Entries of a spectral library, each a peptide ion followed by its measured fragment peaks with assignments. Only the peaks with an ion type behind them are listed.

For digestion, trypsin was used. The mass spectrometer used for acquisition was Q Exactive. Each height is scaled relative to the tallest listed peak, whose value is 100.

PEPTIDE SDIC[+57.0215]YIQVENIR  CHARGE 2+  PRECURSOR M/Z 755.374
871.500|100 y(7),1034.569|88 y(8),758.410|66 y(6),1194.576|47 y(9),133.043|36 imm C(cam),296.106|34 C[+57.0215]Y-CO internal
136.076|27 imm Y,175.119|23 y(1),741.392|21 y(6)-NH3,630.357|20 y(5),324.101|19 C[+57.0215]Y internal,531.289|17 y(4)
437.186|17 IC[+57.0215]Y internal,316.149|15 b(3),203.067|14 b(2),402.244|11 y(3),298.142|10 b(3)-H2O,134.045|4 imm C(cam) M+1
Certainty: very strong

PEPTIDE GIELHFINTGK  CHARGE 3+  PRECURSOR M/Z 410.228
143.118|100 a(2),86.097|73 imm L/I,816.440|51 y(7),110.072|43 imm H,120.081|42 imm F,679.379|40 y(6)
129.102|29 y(1)-H2O,187.108|24 y(2)-NH3,362.182|19 ELH-H2O internal,532.310|18 y(5),147.113|17 y(1),419.225|14 y(4)
380.192|13 ELH internal,130.086|13 y(1)-NH3,1040.555|12 y(9)-H2O,285.135|11 HF internal,204.135|10 y(2),305.182|10 y(3)
171.113|9 b(2),251.151|7 LH internal,257.140|6 HF-CO internal,398.219|5 LHF internal,402.199|5 y(4)-NH3,527.262|4 ELHF internal
186.124|4 y(2)-H2O
Certainty: very strong

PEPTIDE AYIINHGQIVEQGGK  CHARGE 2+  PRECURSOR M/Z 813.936
235.108|100 b(2),915.490|94 y(9),1052.548|60 y(10),348.192|55 b(3),1166.594|54 y(11),518.259|53 y(5)
207.114|51 a(2),261.156|42 y(3),897.460|41 b(8),389.215|37 y(4),617.328|37 y(6),372.190|30 y(4)-NH3
129.102|28 y(1)-H2O,136.076|26 imm Y,712.378|21 b(6),1010.544|21 b(9),1109.604|21 b(10),1238.661|19 b(11)
730.412|19 y(7),1279.680|16 y(12),204.135|15 y(2),500.249|14 y(5)-H2O,1149.571|13 y(11)-NH3,147.113|11 y(1)
583.800|10 y(11) 2+,371.205|9 y(4)-H2O,684.383|9 a(6)
Certainty: very strong